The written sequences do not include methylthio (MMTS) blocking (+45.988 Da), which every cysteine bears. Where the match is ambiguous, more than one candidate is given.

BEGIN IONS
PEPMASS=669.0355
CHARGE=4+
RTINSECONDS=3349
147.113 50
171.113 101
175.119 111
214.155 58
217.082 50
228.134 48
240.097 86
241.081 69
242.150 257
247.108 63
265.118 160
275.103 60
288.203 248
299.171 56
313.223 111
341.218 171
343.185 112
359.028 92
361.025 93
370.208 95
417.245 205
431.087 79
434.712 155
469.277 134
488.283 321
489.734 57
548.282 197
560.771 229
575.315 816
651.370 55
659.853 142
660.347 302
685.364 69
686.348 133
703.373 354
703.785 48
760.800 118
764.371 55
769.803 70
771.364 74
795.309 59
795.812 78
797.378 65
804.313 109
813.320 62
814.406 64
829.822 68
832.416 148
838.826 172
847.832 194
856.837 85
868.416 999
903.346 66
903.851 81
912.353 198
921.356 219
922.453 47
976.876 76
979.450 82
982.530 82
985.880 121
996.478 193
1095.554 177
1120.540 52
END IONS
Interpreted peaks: 175.119: y1, 288.203: y2, 417.245: y3, 488.283: y4, 575.315: y5, 703.373: y6, 832.416: y7, 769.803: b13^2, 813.320: b14^2, 856.837: b15^2, 921.356: b16^2, 985.880: b17^2, 685.364: y6-18, 686.348: y6-17, 343.185: y6-18^2, 814.406: y7-18, 275.103: b2-18, 703.785: b12-17^2, 760.800: b13-18^2, 804.313: b14-18^2, 847.832: b15-18^2, 912.353: b16-18^2, 976.876: b17-18^2, 265.118: a2, 217.082: int SE
Rank 1: EYGSQEGKHEYDDSSEEQSAEIR
Confidence: 0.90
Calculated monoisotopic mass: 2672.1110 Da
Mass error: +0.7 ppm
Bonds covered: 10 of 22
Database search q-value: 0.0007
Protein match: Isoform 2 of RNA-binding protein 10 (Rbm10, Q99KG3-2)
Residues: 47-69
Protein's organism: Mus musculus
Precursor neutral mass: 2672.113 Da
Order not shown by the fragments: E1-D13

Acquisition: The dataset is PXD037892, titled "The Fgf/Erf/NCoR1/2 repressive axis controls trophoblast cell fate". Biological source: Mus musculus. Sample details: strain: TSGFP trophoblast stem cell line; material: trophoblast stem cells; genotype: Tbl1x-3xFlag overexpression; treatment: PD0325901; dose: 3 µM; extract: anti-FLAG co-immunoprecipitation of nuclear extract, on-bead digest; method: Orbitrap Fusion Lumos. enzyme=trypsin. Fragment ions were generated by HCD.